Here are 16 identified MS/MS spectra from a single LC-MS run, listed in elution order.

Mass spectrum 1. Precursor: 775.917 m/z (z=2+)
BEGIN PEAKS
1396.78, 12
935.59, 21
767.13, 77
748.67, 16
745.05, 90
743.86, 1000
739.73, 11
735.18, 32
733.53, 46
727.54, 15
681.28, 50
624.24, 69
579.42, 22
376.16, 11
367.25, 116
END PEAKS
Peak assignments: 376.16 [y1 +K[+229.1629]], 733.53 [y2 +K[+229.1629]], 935.59 [y4 +SD], 624.24 [y7++ +PSQ], 681.28 [y8++ +N], 579.42 [b8-H2O++], 767.13 [precursor-H2O++]
Sequence: [+42.0106]-M[+15.9949]NPSQSDK[+229.1629]K[+229.1629], probable
Calculated mass: 1549.8176 Da; Explained intensity: 19%; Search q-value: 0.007; Measured neutral mass: 1549.819 Da

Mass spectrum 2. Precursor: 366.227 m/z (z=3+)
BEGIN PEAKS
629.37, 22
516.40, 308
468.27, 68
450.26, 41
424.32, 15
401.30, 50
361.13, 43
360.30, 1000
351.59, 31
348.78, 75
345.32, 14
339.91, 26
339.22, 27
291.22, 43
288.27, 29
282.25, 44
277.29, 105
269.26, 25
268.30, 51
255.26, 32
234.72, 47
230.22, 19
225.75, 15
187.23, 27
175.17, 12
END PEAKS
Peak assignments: 175.17 [y1 +R], 288.27 [y2 +L], 401.30 [y3 +I], 516.40 [y4 +D], 629.37 [y5 +L], 468.27 [b2 +[+229.1629]-HT], 234.72 [b2++], 291.22 [b3++ +L], 348.78 [b4++ +D], 450.26 [b2-H2O], 339.22 [a1], 360.30 [precursor-H2O+++]
Sequence: [+229.1629]-HTLDILR, secure
Calculated mass: 1095.6603 Da; Explained intensity: 79%; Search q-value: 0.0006; Measured neutral mass: 1095.659 Da

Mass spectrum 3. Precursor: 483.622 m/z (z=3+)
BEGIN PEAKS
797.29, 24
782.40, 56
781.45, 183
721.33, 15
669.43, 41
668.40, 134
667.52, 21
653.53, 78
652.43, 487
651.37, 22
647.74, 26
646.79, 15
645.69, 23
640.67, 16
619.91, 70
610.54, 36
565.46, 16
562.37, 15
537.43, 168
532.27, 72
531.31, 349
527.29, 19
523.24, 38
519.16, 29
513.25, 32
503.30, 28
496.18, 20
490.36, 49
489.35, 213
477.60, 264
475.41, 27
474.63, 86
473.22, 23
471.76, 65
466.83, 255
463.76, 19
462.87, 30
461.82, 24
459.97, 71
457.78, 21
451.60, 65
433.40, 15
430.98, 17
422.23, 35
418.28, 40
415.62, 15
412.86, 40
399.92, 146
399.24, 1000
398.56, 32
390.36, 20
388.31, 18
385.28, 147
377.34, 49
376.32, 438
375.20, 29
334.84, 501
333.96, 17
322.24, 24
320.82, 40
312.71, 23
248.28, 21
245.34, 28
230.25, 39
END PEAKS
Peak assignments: 376.32 [y1 +K[+229.1629]], 489.35 [y2 +L], 652.43 [y3 +Y], 781.45 [y4 +E], 418.28 [b2 +[+229.1629]-TS], 531.31 [b3 +L], 668.40 [b4 +H], 334.84 [b4++], 399.24 [b5++ +E], 537.43 [b7++ +YL], 503.30 [a3], 477.60 [precursor-H2O+++], 377.34 [y1 13C], 490.36 [y2 13C], 532.27 [b3 13C], 653.53 [y3 13C], 669.43 [b4 13C], 782.40 [y4 13C]
Sequence: [+229.1629]-TSLHEYLK[+229.1629], secure
Calculated mass: 1447.8441 Da; Explained intensity: 69%; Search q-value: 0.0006; Measured neutral mass: 1447.844 Da

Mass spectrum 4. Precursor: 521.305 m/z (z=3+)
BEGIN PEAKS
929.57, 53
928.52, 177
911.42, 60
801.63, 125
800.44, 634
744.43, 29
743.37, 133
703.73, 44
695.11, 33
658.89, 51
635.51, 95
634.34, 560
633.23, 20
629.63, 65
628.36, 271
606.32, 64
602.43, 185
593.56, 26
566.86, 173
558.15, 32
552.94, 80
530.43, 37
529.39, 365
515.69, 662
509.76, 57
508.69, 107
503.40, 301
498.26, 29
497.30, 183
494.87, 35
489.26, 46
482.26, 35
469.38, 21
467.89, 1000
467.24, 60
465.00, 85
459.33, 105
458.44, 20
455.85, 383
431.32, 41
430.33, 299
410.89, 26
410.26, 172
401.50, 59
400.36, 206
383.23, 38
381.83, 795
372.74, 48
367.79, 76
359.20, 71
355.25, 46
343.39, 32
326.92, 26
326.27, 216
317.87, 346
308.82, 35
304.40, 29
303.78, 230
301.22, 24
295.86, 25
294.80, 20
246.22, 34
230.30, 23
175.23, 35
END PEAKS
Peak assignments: 175.23 [y1 +R], 246.22 [y2 +A], 359.20 [y3 +L], 430.33 [y4 +A], 529.39 [y5 +V], 628.36 [y6 +V], 743.37 [y7 +D], 800.44 [y8 +G], 928.52 [y9 +Q], 465.00 [y9++], 400.36 [b2 +[+229.1629]-LG], 497.30 [b3 +P], 634.34 [b4 +H], 317.87 [b4++], 381.83 [b5++ +Q], 410.26 [b6++ +G], 467.89 [b7++ +D], 566.86 [b9++ +VV], 602.43 [b10++ +A], 658.89 [b11++ +L], 455.85 [y9-H2O++], 469.38 [a3], 508.69 [b8-H2O++ or b8-NH3++], 401.50 [b2 13C], 431.32 [y4 13C], 498.26 [b3 13C], 530.43 [y5 13C], 635.51 [b4 13C], 801.63 [y8 13C], 929.57 [y9 13C]
Sequence: [+229.1629]-LGPHQGDVVALAR, secure
Calculated mass: 1560.8939 Da; Explained intensity: 72%; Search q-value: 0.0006; Measured neutral mass: 1560.893 Da

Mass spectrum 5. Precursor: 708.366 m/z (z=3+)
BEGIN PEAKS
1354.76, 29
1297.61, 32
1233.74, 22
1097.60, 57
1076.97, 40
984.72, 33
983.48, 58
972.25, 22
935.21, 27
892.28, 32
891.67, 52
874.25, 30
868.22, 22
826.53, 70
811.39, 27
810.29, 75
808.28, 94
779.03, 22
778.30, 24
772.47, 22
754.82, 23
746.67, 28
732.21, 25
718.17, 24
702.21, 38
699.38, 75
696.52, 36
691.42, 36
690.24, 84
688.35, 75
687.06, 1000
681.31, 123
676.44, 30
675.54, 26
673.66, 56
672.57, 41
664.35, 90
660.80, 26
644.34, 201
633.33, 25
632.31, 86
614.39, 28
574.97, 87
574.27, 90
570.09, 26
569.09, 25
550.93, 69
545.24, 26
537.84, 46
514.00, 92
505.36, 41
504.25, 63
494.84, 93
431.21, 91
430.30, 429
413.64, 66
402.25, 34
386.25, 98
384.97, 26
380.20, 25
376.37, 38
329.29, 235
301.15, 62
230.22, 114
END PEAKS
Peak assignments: 504.25 [y2 +QK[+229.1629]], 632.31 [y3 +Q], 514.00 [y7++], 1097.60 [b7], 1297.61 [b9 +AE], 1354.76 [b10 +G], 810.29 [b12++ +HQ], 614.39 [y3-H2O], 808.28 [y5-H2O], 690.24 [a4], 633.33 [y3 13C]
Sequence: [+229.1629]-LEM[+15.9949]VYTDAEGHQQK[+229.1629], probable
Calculated mass: 2122.0771 Da; Explained intensity: 14%; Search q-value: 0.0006; Measured neutral mass: 2122.076 Da

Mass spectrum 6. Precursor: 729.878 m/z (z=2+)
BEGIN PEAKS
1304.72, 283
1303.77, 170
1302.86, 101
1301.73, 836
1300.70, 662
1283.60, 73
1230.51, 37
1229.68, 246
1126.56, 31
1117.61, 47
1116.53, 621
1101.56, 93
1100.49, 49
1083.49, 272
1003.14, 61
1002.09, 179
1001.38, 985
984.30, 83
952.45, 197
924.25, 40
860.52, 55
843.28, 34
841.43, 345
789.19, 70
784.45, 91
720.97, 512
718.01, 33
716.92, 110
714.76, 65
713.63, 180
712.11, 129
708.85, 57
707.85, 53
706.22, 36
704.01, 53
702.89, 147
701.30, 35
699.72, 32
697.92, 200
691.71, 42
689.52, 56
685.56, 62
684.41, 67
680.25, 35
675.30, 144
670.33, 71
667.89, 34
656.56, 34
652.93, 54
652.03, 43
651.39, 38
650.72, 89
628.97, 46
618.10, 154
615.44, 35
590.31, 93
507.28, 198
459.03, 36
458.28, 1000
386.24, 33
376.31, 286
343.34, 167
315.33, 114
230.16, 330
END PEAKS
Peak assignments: 376.31 [y1 +K[+229.1629]], 507.28 [y2 +M], 670.33 [y3 +Y], 784.45 [y5 +GG], 841.43 [y6 +G], 1001.38 [y7 +C[+57.0215]], 1116.53 [y8 +D], 343.34 [b1 +[+229.1629]-I], 458.28 [b2 +D], 675.30 [b4 +C[+57.0215]G], 952.45 [b7 +GGY], 1083.49 [b8 +M], 315.33 [a1], 590.31 [a3], 720.97 [precursor-H2O++], 1117.61 [y8 13C]
Sequence: [+229.1629]-IDC[+57.0215]GGGYMK[+229.1629], secure
Calculated mass: 1457.7413 Da; Explained intensity: 49%; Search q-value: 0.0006; Measured neutral mass: 1457.741 Da

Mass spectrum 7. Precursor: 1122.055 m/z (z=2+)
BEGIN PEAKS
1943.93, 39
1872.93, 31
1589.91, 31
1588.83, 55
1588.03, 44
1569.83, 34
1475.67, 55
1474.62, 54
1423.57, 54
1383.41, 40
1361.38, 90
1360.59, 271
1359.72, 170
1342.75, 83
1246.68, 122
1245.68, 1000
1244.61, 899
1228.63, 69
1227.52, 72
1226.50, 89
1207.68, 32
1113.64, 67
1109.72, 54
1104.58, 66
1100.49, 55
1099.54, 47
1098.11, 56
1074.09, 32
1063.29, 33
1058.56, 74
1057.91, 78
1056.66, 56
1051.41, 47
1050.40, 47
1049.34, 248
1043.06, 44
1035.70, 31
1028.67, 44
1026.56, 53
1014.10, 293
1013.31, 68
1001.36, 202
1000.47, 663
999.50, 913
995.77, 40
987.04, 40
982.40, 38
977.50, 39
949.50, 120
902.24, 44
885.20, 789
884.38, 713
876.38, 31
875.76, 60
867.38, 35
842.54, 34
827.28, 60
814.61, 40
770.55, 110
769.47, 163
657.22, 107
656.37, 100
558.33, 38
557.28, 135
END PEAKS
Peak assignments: 977.50 [y8], 1244.61 [y11 +GPL], 1359.72 [y12 +D], 1474.62 [y13 +D], 557.28 [b4], 656.37 [b5 +V], 769.47 [b6 +L], 999.50 [b8 +DD], 1056.66 [b9 +G], 1049.34 [b18++], 1226.50 [y11-H2O], 1569.83 [y14-H2O], 867.38 [b7-NH3], 982.40 [b8-NH3], 884.38 [b7 or b15++], 558.33 [b4 13C], 1000.47 [b8 13C], 1475.67 [y13 13C]
Sequence: [+229.1629]-AAGQVLDDGPLRETDEEAQ, secure
Calculated mass: 2242.0916 Da; Explained intensity: 48%; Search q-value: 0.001; Measured neutral mass: 2242.095 Da

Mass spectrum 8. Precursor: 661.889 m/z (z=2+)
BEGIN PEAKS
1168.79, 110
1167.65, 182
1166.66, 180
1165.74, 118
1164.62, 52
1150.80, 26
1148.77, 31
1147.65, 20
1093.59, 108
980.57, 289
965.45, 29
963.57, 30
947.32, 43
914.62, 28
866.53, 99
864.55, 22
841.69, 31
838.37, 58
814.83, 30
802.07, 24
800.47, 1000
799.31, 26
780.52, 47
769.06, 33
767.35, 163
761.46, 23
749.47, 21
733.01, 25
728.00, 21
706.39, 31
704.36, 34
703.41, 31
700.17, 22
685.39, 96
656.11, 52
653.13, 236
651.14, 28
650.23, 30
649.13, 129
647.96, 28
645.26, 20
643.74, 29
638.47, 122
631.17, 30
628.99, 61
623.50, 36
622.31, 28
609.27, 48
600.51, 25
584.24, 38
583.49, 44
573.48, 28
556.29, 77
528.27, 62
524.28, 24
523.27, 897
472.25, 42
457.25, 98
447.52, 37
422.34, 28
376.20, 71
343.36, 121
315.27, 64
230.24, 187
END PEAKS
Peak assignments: 376.20 [y1 +K[+229.1629]], 523.27 [y2 +F], 638.47 [y3 +D], 767.35 [y4 +E], 866.53 [y5 +V], 980.57 [y6 +N], 343.36 [b1 +[+229.1629]-I], 457.25 [b2 +N], 556.29 [b3 +V], 685.39 [b4 +E], 800.47 [b5 +D], 749.47 [y4-H2O], 963.57 [y6-NH3], 315.27 [a1], 528.27 [a3], 653.13 [precursor-H2O++], 524.28 [y2 13C]
Sequence: [+229.1629]-INVEDFK[+229.1629], secure
Calculated mass: 1321.7647 Da; Explained intensity: 60%; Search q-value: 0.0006; Measured neutral mass: 1321.763 Da

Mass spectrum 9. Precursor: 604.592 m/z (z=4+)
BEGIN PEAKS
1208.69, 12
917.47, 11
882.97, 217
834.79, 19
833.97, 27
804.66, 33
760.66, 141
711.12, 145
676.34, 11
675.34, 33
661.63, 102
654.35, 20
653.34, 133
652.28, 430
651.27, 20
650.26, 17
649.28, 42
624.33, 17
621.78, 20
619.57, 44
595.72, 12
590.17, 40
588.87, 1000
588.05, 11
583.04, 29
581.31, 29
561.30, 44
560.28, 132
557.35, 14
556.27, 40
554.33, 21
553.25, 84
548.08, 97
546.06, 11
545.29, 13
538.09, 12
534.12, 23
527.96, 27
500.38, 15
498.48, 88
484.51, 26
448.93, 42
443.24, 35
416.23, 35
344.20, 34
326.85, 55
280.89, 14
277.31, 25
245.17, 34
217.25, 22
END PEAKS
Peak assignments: 560.28 [y3 +PSK[+229.1629]], 675.34 [y4 +D], 917.47 [y6 +LE], 527.96 [y7++ +H], 1208.69 [y9 +PG], 711.12 [y11++ +VI], 760.66 [y12++ +V], 833.97 [y13++ +F], 882.97 [y14++ +P], 588.87 [y14+++], 416.23 [b2 +[+229.1629]-AD], 553.25 [b3 +H], 277.31 [b3++], 652.28 [b4 +V], 326.85 [b4++], 448.93 [b6++ +PF], 498.48 [b7++ +V], 548.08 [b8++ +V], 661.63 [y10++ or y16-H2O+++], 554.33 [b3 13C], 561.30 [y3 13C], 653.34 [b4 13C], 676.34 [y4 13C]
Sequence: [+229.1629]-ADHVPFVVIPGHLEDPSK[+229.1629], secure
Calculated mass: 2414.3364 Da; Explained intensity: 82%; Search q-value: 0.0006; Measured neutral mass: 2414.339 Da

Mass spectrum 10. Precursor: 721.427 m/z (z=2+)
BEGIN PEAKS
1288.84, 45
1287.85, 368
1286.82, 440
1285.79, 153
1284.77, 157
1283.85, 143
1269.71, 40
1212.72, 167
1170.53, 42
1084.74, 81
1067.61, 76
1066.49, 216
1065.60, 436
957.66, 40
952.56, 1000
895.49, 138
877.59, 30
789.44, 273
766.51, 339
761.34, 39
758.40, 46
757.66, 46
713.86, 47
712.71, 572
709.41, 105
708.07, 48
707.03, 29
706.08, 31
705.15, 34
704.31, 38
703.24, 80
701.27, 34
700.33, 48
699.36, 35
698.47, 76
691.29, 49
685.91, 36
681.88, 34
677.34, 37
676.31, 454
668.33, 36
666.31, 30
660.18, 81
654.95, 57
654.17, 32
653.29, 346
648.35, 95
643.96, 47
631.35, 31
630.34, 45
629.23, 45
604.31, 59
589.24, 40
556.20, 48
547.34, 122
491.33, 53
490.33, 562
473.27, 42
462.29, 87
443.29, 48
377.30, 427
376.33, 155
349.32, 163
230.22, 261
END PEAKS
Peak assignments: 376.33 [y1 +K[+229.1629]], 653.29 [y3 +YN], 766.51 [y4 +L], 895.49 [y5 +E], 952.56 [y6 +G], 1065.60 [y7 +I], 377.30 [b1 +[+229.1629]-F], 547.34 [b3 +IG], 676.31 [b4 +E], 789.44 [b5 +L], 877.59 [y5-H2O], 349.32 [a1], 462.29 [a2], 648.35 [a4], 490.33 [y2 or b2], 712.71 [precursor-H2O++], 654.17 [y3 13C], 677.34 [b4 13C]
Sequence: [+229.1629]-FIGELYNK[+229.1629], secure
Calculated mass: 1440.8382 Da; Explained intensity: 58%; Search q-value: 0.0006; Measured neutral mass: 1440.839 Da

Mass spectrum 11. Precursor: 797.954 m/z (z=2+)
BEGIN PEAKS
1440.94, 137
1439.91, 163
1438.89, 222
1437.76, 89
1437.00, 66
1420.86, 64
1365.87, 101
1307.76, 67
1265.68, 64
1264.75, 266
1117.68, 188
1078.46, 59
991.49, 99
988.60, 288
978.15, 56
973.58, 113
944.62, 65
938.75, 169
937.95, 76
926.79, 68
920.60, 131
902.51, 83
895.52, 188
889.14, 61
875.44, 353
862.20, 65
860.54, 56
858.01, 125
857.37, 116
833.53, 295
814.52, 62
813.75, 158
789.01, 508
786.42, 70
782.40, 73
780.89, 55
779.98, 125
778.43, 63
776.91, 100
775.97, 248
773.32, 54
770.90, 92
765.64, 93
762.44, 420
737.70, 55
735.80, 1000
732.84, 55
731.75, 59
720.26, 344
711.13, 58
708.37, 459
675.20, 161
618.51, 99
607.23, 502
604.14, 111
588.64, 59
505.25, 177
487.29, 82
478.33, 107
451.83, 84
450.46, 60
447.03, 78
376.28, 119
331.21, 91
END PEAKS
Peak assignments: 762.44 [y7], 875.44 [y8 +L], 988.60 [y9 +I], 1117.68 [y10 +E], 1264.75 [y11 +F], 331.21 [b1 +[+229.1629]-T], 478.33 [b2 +F], 607.23 [b3 +E], 720.26 [b4 +I], 833.53 [b5 +L], 920.60 [b6 +S], 991.49 [b7 +A], 1307.76 [b10 +STQ], 1420.86 [b11 +L], 902.51 [b6-H2O], 973.58 [b7-H2O], 450.46 [a2], 789.01 [precursor-H2O++], 1265.68 [y11 13C]
Sequence: [+229.1629]-TFEILSASTQLR, secure
Calculated mass: 1593.8929 Da; Explained intensity: 41%; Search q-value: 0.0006; Measured neutral mass: 1593.893 Da

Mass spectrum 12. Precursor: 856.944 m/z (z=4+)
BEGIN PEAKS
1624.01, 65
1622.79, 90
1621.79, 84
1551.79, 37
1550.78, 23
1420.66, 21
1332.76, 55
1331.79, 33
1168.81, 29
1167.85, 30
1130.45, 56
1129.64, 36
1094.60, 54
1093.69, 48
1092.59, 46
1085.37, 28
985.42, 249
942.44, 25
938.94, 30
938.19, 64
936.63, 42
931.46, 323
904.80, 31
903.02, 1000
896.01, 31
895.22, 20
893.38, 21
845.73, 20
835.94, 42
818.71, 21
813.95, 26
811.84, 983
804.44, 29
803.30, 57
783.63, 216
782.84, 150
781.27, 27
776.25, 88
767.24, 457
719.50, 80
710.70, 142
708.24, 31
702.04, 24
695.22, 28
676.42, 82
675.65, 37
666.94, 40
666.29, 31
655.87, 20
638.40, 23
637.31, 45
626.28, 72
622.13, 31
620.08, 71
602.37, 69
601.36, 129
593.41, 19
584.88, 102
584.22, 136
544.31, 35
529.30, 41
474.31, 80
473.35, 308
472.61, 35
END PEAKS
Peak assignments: 473.35 [y2 +PK[+229.1629]], 544.31 [y3 +A], 601.36 [y4 +G], 1167.85 [y10], 584.22 [y10++], 782.84 [y15++], 818.71 [y16++ +A], 938.19 [y19++ +APA], 666.29 [b4], 781.27 [b5 +D], 719.50 [b11++], 1550.78 [b12 +L], 1621.79 [b13 +A], 1129.64 [b21++], 474.31 [y2 13C], 1622.79 [b13 13C]
Sequence: [+229.1629]-SGYEDPDEEVSLAPAAPASAAPPAVTTGAPK[+229.1629], secure
Calculated mass: 3423.7451 Da; Explained intensity: 21%; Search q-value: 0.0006; Measured neutral mass: 3423.747 Da

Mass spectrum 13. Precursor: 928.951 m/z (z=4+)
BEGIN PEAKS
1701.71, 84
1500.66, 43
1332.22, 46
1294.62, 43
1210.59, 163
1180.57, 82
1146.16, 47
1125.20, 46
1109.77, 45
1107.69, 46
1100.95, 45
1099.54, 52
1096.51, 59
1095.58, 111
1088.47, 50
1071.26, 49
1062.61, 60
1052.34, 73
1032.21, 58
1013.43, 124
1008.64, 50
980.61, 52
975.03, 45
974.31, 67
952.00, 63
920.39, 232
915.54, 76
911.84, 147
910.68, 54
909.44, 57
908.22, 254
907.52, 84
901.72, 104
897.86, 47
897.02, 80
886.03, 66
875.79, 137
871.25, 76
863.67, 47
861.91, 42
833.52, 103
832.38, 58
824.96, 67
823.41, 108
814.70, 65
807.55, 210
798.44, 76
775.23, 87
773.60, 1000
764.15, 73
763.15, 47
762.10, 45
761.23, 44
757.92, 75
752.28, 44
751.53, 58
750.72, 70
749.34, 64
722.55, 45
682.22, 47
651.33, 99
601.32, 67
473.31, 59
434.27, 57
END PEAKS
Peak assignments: 823.41 [y6], 1052.34 [y8 +TQ], 1294.62 [y10 +LE], 722.55 [b9++], 757.92 [b10++ +A], 1032.21 [b15++], 1088.47 [b16++ +L], 1210.59 [b18++ +NE]
Sequence: [+229.1629]-K[+229.1629]ANM[+15.9949]PVQAEAGDNFDLNELETQFDEQER, probable
Calculated mass: 3711.7728 Da; Explained intensity: 11%; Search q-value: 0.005; Measured neutral mass: 3711.775 Da

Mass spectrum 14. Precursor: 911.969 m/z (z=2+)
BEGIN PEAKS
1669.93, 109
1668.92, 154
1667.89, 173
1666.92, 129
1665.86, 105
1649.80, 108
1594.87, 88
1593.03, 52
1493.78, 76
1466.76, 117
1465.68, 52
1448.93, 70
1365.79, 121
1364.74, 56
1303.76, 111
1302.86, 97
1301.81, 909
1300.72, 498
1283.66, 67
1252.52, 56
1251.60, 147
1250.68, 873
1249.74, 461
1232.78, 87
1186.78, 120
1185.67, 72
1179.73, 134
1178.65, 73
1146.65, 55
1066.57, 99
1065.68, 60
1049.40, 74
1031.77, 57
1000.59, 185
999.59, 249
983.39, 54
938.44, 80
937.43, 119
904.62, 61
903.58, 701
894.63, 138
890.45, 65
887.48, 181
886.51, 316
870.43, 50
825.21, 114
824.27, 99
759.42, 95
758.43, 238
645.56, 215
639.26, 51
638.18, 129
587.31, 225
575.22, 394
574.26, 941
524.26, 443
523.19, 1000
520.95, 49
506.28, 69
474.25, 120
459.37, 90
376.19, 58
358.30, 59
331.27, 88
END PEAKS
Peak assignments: 376.19 [y4], 523.19 [y5 +F], 638.18 [y6 +D], 824.27 [y7 +W], 937.43 [y8 +L], 1065.68 [y9 +Q], 1178.65 [y10 +L], 1249.74 [y11 +A], 1364.74 [y12 +D], 331.27 [b1 +[+229.1629]-T], 459.37 [b2 +Q], 574.26 [b3 +D], 645.56 [b4 +A], 758.43 [b5 +L], 886.51 [b6 +Q], 999.59 [b7 +L], 1185.67 [b8 +W], 1300.72 [b9 +D], 358.30 [y4-H2O], 506.28 [y5-NH3], 1283.66 [b9-NH3], 524.26 [y5 13C], 575.22 [b3 13C], 639.26 [y6 13C], 759.42 [b5 13C], 887.48 [b6 13C], 938.44 [y8 13C], 1000.59 [b7 13C]
Sequence: [+229.1629]-TQDALQLWDFGSGR, secure
Calculated mass: 1821.9213 Da; Explained intensity: 53%; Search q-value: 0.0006; Measured neutral mass: 1821.923 Da

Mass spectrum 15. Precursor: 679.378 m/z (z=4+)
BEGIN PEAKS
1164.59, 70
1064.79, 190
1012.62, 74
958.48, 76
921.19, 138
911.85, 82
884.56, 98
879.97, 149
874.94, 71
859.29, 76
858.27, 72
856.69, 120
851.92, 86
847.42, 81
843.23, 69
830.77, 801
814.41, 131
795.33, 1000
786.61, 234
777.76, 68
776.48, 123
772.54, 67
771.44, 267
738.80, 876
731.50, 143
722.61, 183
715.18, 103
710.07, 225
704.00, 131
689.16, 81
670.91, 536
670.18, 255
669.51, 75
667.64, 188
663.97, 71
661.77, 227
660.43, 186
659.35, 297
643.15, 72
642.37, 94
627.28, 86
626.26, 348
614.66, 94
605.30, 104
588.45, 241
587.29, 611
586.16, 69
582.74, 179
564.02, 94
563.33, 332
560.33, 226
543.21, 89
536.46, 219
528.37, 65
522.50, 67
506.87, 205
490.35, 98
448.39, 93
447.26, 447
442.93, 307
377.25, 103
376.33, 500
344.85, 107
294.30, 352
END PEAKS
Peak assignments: 376.33 [y1 +K[+229.1629]], 490.35 [y2 +N], 587.29 [y3 +P], 294.30 [y3++], 344.85 [y4++ +T], 731.50 [y11++], 795.33 [y12++ +Q], 851.92 [y13++ +L], 543.21 [b3 +[+229.1629]-TLV], 642.37 [b4 +V], 771.44 [b5 +E], 884.56 [b6 +L], 442.93 [b6++], 1012.62 [b7 +Q], 563.33 [b8++ +L], 670.91 [b10++ +QS], 856.69 [b13++ +EEL], 921.19 [b14++ +E], 1064.79 [b17++ +GET], 847.42 [b13-H2O++], 377.25 [y1 13C], 588.45 [y3 13C], 772.54 [b5 13C]
Sequence: [+229.1629]-TLVVELQLQSEELEGETPNK[+229.1629], secure
Calculated mass: 2713.4791 Da; Explained intensity: 44%; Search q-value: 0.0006; Measured neutral mass: 2713.483 Da

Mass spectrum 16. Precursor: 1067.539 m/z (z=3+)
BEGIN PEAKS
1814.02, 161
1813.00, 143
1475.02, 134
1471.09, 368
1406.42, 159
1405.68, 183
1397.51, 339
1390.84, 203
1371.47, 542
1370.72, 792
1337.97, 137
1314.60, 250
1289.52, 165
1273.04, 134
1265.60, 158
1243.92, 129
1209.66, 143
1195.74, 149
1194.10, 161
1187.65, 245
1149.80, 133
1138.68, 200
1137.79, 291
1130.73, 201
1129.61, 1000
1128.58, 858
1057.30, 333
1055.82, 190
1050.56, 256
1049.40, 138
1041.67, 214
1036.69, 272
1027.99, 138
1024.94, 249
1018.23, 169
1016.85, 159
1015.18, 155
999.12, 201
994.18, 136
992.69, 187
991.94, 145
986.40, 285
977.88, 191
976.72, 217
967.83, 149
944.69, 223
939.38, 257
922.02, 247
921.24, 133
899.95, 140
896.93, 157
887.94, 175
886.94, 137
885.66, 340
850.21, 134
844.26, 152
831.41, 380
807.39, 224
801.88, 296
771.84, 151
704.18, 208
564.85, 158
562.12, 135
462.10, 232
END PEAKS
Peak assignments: 462.10 [y4], 831.41 [y7 +QQL], 944.69 [y8 +I], 1187.65 [y10 +NE], 801.88 [y14++], 939.38 [y16++ +DC[+57.0215]], 885.66 [b6], 986.40 [b7 +T], 1057.30 [b8 +A], 1128.58 [b9 +A], 850.21 [b14++], 1405.68 [b24++], 1149.80 [y21-H2O++]
Sequence: [+229.1629]-SEDPNLTAAPVDC[+57.0215]VLTTNEIQQLAESR, probable
Calculated mass: 3199.5870 Da; Explained intensity: 26%; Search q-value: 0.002; Measured neutral mass: 3199.595 Da

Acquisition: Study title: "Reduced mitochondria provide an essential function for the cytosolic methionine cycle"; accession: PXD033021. The sample comes from Paratrimastix pyriformis. Conditions of this sample: material: cells; tmt channels: differential centrifugation subcellular fractions (LOPIT). The digesting enzyme was trypsin. Tandem mass spectra were obtained on Orbitrap Fusion by means of CID fragmentation. Fragment masses are of low resolution, good to about 0.5 m/z.